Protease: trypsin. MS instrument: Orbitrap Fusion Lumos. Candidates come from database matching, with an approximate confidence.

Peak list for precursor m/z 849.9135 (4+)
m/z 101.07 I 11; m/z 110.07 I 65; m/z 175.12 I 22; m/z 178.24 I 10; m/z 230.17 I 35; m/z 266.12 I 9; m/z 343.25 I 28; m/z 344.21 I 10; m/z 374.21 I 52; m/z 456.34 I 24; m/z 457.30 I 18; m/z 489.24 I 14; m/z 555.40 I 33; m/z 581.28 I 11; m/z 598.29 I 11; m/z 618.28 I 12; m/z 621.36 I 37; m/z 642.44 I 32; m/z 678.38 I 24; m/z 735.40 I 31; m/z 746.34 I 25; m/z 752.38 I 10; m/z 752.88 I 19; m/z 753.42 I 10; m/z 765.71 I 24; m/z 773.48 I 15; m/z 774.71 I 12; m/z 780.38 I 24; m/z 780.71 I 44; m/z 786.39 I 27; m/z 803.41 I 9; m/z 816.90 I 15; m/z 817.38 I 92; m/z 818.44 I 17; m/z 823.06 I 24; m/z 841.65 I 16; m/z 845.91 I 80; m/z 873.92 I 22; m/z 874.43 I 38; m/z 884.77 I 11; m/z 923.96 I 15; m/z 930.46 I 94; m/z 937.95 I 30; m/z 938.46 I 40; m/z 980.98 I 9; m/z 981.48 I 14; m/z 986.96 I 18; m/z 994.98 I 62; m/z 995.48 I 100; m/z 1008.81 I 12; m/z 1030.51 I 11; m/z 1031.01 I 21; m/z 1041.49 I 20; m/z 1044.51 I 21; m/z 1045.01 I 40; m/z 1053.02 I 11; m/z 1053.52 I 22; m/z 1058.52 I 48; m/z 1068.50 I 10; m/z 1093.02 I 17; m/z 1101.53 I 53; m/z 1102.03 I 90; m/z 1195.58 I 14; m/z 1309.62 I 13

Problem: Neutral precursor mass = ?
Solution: 3395.625 Da. Working: subtract the proton mass 1.00728 from the m/z, then multiply by 4.

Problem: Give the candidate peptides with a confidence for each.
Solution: (+229.16)-LLVSMC(+57.02)QGNRDENQNVNHQLAQEDAQR
Reliability: 99%

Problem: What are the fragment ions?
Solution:
y1: 175.12
y3: 374.21
y4: 489.24
y5: 618.28
y6: 746.34
y7: 817.38
y8: 930.46
y9: 1058.52
y10: 1195.58
y10 2+: 598.29
y11: 1309.62
b1: 343.25
b2: 456.34
b3: 555.40
b4: 642.44
b5: 773.48
b11 2+: 752.38
b12 2+: 816.90
b13 2+: 873.92
b14 2+: 937.95
b15 2+: 994.98
b16 2+: 1044.51
b17 2+: 1101.53
b18 3+: 780.38
b19 3+: 823.06
y9-NH3: 1041.49
b17-NH3 2+: 1093.02
int HQ: 266.12
immonium Q: 101.07
immonium H: 110.07
whole tag: 230.17
b18 3+ isotope: 780.71
b13 2+ isotope: 874.43
b14 2+ isotope: 938.46
b15 2+ isotope: 995.48
b16 2+ isotope: 1045.01
b17 2+ isotope: 1102.03

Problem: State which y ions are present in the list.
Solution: y1, y3, y4, y5, y6, y7, y8, y9, y10 and y11.

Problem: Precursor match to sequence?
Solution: Compared with the calculated m/z (849.9138), the error amounts to -0.4 ppm.

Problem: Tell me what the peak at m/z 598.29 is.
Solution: The peak at m/z 598.29 is assigned to y10 2+, which represents the last 10 residues (HQLAQEDAQR), charge 2+.